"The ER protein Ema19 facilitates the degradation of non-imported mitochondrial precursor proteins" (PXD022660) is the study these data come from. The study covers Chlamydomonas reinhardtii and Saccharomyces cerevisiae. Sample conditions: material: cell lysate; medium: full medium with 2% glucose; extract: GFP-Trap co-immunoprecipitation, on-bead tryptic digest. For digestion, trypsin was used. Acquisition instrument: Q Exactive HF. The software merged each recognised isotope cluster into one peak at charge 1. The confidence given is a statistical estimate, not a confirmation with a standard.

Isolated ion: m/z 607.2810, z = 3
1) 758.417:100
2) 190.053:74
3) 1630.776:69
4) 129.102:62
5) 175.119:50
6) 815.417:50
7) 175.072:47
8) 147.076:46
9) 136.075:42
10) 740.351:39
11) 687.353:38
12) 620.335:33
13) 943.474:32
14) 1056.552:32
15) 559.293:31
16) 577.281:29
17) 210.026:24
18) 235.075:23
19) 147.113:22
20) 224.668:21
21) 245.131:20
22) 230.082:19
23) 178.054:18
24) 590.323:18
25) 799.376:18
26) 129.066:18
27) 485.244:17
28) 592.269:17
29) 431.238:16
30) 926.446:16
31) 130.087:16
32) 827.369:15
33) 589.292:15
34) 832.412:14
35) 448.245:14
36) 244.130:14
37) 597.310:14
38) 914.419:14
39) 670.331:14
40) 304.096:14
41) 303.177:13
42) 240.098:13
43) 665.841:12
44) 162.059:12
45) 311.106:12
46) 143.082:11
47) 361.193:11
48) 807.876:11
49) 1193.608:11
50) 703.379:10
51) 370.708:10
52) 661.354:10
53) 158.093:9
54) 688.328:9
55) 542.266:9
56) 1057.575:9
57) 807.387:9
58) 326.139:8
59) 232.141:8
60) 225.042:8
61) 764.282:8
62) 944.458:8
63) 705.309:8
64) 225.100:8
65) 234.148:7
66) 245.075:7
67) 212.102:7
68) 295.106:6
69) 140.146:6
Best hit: [+42.0106]-M[+15.9949]NADHHLQQQQQQR
Chance of being right: 0.99
Also possible: n/a
Mods: acetylation on the N-terminus and oxidation on M1; Calculated mass: 1818.8180 Da; Share of listed intensity explained: 38%; Bonds covered: 12 of 13; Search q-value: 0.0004; Protein's organism: Saccharomyces cerevisiae; Precursor neutral mass: 1818.821 Da; Residues the ladder does not order: A3-D4
Fragment matches: 158.093 = y1-NH3, 162.059 = a1, 175.119 = y1, 190.053 = b1, 240.098 = b2-CH4SO, 303.177 = y2, 304.096 = b2, 431.238 = y3, 542.266 = y4-NH3, 559.293 = y4, 597.310 = y9++, 665.841 = y10++, 670.331 = y5-NH3, 687.353 = y5, 764.282 = b6, 807.387 = y13-NH3++, 815.417 = y6, 926.446 = y7-NH3, 943.474 = y7, 1056.552 = y8, 1193.608 = y9, 1630.776 = y13